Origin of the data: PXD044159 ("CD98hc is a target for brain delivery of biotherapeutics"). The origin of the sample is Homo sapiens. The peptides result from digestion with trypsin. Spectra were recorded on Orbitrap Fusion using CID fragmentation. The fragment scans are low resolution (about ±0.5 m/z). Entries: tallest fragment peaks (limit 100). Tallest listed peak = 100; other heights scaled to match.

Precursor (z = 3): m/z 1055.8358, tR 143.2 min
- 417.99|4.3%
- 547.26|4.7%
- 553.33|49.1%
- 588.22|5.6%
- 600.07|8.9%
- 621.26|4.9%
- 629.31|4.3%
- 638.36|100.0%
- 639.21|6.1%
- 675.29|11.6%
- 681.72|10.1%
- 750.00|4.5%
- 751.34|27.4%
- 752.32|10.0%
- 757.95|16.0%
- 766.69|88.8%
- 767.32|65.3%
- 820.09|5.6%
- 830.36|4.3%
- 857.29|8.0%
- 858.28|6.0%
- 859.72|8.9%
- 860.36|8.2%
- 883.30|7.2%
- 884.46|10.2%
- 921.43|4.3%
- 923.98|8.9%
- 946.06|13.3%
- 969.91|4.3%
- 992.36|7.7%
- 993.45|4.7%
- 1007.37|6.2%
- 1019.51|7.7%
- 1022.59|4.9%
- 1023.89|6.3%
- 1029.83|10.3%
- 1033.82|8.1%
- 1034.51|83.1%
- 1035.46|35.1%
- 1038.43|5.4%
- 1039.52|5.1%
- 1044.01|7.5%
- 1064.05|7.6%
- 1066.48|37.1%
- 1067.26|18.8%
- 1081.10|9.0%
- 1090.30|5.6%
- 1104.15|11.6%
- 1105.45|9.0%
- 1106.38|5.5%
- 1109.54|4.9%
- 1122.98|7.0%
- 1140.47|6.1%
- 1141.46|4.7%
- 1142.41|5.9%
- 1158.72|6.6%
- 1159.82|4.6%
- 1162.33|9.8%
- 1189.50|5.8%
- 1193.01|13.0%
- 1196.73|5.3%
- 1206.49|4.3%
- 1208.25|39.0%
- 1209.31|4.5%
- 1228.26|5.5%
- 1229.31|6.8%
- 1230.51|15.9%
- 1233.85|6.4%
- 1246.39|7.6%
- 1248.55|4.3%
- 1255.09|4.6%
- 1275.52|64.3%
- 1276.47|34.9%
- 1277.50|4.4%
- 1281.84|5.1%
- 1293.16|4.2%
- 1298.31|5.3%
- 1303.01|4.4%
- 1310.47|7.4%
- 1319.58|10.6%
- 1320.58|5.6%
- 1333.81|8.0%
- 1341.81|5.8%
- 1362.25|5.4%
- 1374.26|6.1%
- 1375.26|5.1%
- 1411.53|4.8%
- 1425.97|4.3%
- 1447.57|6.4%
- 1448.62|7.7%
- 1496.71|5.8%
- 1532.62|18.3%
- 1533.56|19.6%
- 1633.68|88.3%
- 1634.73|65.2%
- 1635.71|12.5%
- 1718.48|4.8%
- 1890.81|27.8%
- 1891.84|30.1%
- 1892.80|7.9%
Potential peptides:
#1 [+229.1629]-GFIGFP[+15.9949]GLP[+15.9949]GDQGEP[+15.9949]GSP[+15.9949]GP[+15.9949]P[+15.9949]GFSGIDGAR [70%]
Neutral mass: 3164.486 Da
Fragment annotation: 588.22 y6, 675.29 y7, 992.36 y10, 1105.45 y11, 553.33 y11++, 1162.33 y12, 1275.52 y13, 638.36 y13++, 681.72 y14++, 1532.62 y16, 766.69 y16++, 859.72 y18++, 923.98 y19++, 1066.48 y22++, 1122.98 y23++, 1208.25 y25++, 547.26 b3, 751.34 b5, 921.43 b7, 1034.51 b8, 1319.58 b11, 1447.57 b12, 1633.68 b14, 1890.81 b17, 946.06 b17++, 757.95 y16-H2O++, 752.32 b5 iso1, 1035.46 b8 iso1, 1106.38 y11 iso1, 1276.47 y13 iso1, 1320.58 b11 iso1, 1533.56 y16 iso1, 1634.73 b14 iso1, 1891.84 b17 iso1